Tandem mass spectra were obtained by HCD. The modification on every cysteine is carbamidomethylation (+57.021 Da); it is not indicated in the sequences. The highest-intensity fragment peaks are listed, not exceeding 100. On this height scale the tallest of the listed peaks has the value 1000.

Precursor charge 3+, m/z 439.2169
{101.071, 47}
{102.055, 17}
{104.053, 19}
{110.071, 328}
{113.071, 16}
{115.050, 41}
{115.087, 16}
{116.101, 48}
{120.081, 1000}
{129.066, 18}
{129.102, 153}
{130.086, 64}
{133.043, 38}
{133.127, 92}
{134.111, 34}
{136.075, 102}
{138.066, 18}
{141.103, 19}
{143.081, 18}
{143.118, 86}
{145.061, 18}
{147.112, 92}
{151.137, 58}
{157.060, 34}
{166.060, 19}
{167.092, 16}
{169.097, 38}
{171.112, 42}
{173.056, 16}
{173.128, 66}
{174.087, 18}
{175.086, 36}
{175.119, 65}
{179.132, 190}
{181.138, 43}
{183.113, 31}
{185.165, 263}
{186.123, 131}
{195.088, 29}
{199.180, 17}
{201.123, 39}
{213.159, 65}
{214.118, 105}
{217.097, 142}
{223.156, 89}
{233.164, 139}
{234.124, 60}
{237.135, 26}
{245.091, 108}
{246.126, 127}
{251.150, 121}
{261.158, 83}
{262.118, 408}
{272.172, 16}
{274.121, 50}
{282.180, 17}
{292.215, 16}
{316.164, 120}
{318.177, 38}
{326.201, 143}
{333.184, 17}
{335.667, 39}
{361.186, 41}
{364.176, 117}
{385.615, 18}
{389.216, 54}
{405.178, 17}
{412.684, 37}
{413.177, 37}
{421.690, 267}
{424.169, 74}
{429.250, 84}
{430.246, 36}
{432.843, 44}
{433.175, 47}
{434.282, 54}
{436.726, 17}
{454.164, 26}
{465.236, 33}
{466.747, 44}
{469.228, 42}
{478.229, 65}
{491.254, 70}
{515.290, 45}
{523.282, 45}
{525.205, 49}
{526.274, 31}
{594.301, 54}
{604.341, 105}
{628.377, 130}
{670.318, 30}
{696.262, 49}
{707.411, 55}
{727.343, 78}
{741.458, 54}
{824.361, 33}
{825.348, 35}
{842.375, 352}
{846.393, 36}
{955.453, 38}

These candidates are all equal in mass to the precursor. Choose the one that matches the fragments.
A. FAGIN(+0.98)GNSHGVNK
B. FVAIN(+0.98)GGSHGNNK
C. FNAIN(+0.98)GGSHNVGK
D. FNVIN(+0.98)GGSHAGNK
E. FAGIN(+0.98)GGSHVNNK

The peptide is FNVIN(+0.98)GGSHAGNK (D).

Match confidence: confident, 99%
Ions assigned: y(1) (147.112) | y(2) (261.158) | y(3) (318.177) | y(4) (389.216) | y(5) (526.274) | y(7) (670.318) | y(7)^2 (335.667) | y(8) (727.343) | y(8)^2 (364.176) | y(9) (842.375) | y(9)^2 (421.690) | y(10) (955.453) | y(10)^2 (478.229) | b(2) (262.118) | b(3) (361.186) | y(1)-18 (129.102) | y(1)-17 (130.086) | y(9)-18 (824.361) | y(9)-17 (825.348) | y(9)-18^2 (412.684) | y(9)-17^2 (413.177) | y(10)-18^2 (469.228) | b(2)-17 (245.091) | a(2) (234.124) | int. AG-28 (101.071) | int. GG (115.050) | int. AG (129.066) | int. GS (145.061) | int. N(+0.98)G (173.056) | int. VI-28 (185.165) | int. NV-28 (186.123) | int. VI (213.159) | int. NV (214.118) | immonium H (110.071) | immonium F (120.081)